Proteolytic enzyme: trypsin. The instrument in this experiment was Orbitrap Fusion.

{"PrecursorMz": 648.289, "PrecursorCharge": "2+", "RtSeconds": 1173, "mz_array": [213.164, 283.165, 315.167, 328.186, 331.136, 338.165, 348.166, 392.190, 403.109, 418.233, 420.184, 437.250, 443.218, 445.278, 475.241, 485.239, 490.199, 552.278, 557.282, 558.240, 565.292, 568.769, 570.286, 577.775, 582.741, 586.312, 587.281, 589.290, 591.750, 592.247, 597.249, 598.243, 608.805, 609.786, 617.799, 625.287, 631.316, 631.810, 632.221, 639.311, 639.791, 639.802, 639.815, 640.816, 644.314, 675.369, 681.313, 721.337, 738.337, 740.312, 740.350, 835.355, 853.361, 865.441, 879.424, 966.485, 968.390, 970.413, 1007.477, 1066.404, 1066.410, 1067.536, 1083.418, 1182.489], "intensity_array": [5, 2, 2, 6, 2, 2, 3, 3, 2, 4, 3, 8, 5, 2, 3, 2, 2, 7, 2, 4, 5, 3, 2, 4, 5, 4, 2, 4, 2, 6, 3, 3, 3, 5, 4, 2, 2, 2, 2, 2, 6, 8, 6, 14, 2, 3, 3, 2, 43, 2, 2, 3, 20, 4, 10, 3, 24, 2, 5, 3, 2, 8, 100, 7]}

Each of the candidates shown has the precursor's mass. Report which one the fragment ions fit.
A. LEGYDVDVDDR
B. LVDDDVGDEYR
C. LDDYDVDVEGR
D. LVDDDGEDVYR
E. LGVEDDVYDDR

Option: D; peptide: LVDDDGEDVYR. b and y ions matched to peaks: 2 for A, 10 for B, 2 for C, 13 for D and 2 for E.

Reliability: 99%
Assignments: 213.164 b2 | 328.186 b3 | 403.109 internal-DDDG | 437.250 y3 | 443.218 b4 | 552.278 y4 | 558.240 b5 | 582.741 y10-H2O^2 | 591.750 y10^2 | 597.249 b6-H2O | 681.313 y5 | 738.337 y6 | 835.355 y7-H2O | 853.361 y7 | 968.390 y8 | 1066.404 y9-NH3 | 1083.418 y9 | 1182.489 y10